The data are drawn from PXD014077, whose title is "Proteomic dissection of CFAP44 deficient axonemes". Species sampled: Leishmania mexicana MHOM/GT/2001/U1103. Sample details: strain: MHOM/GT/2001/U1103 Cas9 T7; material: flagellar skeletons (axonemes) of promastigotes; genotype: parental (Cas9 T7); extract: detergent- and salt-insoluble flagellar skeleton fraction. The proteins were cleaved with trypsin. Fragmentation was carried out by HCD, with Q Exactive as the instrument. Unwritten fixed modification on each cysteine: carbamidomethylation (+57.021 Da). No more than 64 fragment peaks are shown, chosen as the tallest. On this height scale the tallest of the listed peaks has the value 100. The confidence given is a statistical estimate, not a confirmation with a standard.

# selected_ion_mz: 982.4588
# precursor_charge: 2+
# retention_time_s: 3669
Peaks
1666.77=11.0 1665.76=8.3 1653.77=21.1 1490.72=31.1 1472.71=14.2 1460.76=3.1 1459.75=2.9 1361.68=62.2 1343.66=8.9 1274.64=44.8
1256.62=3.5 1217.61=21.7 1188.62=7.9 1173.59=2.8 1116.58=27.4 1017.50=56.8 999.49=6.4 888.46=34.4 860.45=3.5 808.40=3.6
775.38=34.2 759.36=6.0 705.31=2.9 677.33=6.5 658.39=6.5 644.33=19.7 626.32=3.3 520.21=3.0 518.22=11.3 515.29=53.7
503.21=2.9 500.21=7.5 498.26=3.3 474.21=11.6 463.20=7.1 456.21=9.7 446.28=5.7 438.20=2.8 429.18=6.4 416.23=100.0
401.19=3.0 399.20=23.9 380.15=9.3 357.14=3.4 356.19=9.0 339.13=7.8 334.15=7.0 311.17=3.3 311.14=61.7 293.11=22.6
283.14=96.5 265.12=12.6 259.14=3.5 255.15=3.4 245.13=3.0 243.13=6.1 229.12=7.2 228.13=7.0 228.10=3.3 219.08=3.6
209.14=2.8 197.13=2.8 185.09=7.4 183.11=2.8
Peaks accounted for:
416.23  y4
283.14  a2
1361.68  y13
311.14  b2
1017.50  y9
515.29  y5
1274.64  y12
888.46  y8
775.38  y7
1490.72  y14
1116.58  y10
399.20  y4-NH3
293.11  YE internal
1217.61  y11
1653.77  y15
644.33  y6
1472.71  y14-H2O
265.12  YE-CO internal
474.21  b3
380.15  YES internal
1343.66  y13-H2O
185.09  PS internal
229.12  VE internal
999.49  y9-H2O
243.13  EL internal
1256.62  y12-H2O
626.32  y6-H2O
245.13  LM internal
503.21  ELME internal
197.13  VP internal
Best candidate: YFYESGTVELMEVPSGR, probability 0.99
Mods: none | Elemental formula: C88H130N20O29S | Theoretical neutral mass: 1962.9033 Da | Precursor mass error: -0.1 ppm | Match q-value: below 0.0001 | Species: Leishmania mexicana